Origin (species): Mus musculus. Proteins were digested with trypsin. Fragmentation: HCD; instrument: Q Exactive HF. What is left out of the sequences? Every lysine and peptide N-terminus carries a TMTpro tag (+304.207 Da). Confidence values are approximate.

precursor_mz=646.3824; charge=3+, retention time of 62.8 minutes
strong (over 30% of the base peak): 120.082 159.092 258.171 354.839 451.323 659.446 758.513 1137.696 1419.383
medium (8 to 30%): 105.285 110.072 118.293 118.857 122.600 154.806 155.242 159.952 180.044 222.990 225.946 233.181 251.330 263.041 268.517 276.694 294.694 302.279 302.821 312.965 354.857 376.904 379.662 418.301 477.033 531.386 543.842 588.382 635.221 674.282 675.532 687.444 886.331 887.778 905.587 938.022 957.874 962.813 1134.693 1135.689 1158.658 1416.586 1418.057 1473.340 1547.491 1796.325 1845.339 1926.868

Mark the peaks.
659.45 → b3
758.51 → b4
120.08 → imm. F
159.09 → imm. W
451.32 → y1
418.30 → b1
294.69 → y2(2+)
110.07 → imm. H
531.39 → b2
588.38 → y2
905.59 → b5

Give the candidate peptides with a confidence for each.
#1 ILQVFWEEHK [99%]